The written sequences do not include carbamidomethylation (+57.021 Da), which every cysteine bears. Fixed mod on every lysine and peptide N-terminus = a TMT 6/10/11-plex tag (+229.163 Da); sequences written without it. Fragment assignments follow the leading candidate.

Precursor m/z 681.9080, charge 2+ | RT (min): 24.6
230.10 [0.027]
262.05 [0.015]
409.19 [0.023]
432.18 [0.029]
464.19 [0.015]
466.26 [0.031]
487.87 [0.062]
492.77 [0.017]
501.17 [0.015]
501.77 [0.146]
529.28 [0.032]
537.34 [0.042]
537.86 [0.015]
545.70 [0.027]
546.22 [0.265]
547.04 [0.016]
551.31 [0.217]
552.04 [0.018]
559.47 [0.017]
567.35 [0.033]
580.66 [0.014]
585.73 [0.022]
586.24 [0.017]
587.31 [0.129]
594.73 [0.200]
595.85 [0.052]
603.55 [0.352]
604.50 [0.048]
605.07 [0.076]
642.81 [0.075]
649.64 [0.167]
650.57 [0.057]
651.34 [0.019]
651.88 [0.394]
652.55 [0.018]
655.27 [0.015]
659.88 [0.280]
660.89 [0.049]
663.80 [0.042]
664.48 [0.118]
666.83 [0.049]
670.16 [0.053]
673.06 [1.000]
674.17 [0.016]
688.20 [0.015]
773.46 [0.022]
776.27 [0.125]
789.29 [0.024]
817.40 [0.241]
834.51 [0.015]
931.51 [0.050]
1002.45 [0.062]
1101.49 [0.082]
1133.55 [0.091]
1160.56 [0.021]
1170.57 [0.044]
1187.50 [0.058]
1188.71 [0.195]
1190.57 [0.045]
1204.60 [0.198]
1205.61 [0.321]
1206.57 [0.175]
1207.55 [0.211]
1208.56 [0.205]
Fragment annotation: [(262.05, "y2"), (432.18, "y4"), (546.22, "y5"), (776.27, "y7"), (587.31, "b1"), (817.40, "b3"), (931.51, "b4"), (1002.45, "b5"), (501.77, "b5(2+)"), (1101.49, "b6"), (551.31, "b6(2+)"), (1188.71, "b7"), (594.73, "b7(2+)"), (529.28, "y5-17"), (1170.57, "b7-18"), (789.29, "a3"), (1160.56, "a7"), (673.06, "precursor-18(2+)"), (547.04, "y5 iso1")]
Hits:
1. KTENAVSR: 0.99
Formula: C52[13C]8H105N15[15N]2O18; Calculated monoisotopic mass: 1361.8033 Da; Backbone bonds with an ion: 6 of 7; Protein match: Isoleucine--tRNA ligase, cytoplasmic (Iars1, Q8BU30); Residues: 817-824; Taxon: Mus musculus; Neutral mass: 1361.801 Da

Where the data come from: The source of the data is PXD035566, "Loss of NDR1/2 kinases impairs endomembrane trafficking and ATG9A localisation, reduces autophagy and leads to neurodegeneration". The origin of the sample is Mus musculus. Sample conditions: strain: C57BL/6J background; material: hippocampus; time: postnatal day 20; extract: total proteome (phospho-enrichment flow-through), high-pH reversed-phase fraction; tmt mix: 5 control and 5 Ndr1/2 double knockout hippocampi; fraction: high-pH fraction 4. Digestion of the proteins employed trypsin. Fragment spectra were generated by CID and measured on Orbitrap Eclipse. The fragment scans are low resolution (about ±0.5 m/z).